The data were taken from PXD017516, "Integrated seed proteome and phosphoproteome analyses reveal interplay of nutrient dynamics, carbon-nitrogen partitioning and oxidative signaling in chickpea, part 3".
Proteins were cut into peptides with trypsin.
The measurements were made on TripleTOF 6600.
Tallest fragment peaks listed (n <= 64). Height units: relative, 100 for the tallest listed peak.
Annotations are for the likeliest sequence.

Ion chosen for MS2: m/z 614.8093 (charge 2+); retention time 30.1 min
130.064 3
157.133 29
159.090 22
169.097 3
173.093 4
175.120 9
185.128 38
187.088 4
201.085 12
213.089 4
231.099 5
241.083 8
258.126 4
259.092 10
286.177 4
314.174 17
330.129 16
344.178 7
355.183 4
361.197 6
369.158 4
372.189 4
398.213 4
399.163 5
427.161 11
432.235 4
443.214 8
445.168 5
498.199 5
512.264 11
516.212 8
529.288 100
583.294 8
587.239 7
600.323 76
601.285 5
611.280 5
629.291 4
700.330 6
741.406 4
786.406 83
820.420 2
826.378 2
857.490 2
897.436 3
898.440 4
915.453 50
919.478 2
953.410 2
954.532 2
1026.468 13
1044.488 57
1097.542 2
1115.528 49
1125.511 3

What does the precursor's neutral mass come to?
1227.604 Da, where the mass equals 2 times (m/z − 1.00728).

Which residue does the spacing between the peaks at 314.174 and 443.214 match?
Subtraction gives 129.040, which matches the residue mass of glutamate (E) (129.043).

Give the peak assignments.
157.13  a2
159.09  imm(W)
169.10  internal AP
173.09  internal AE-CO
175.12  y1
185.13  b2
201.09  internal AE
231.10  internal EE-CO
241.08  internal EE-H2O
258.13  internal WA
259.09  internal EE
286.18  a3
314.17  b3
330.13  internal AEE
361.20  y2
427.16  internal EEW-H2O
432.24  y3
443.21  b4
445.17  internal EEW
512.26  y4-NH3
516.21  internal AEEW
529.29  y4
583.29  y5-NH3
600.32  y5
611.28  b5-H2O
629.29  b5
700.33  b6
786.41  y6
897.44  y7-H2O
915.45  y7
1026.47  y8-H2O
1044.49  y8
1115.53  y9

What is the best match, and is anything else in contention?
  IAEEWAPAWR (0.99)

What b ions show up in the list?
b2, b3, b4, b5 and b6.

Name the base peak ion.
m/z 529.288 corresponds to y4, i.e. the last 4 residues (PAWR), charge 1+.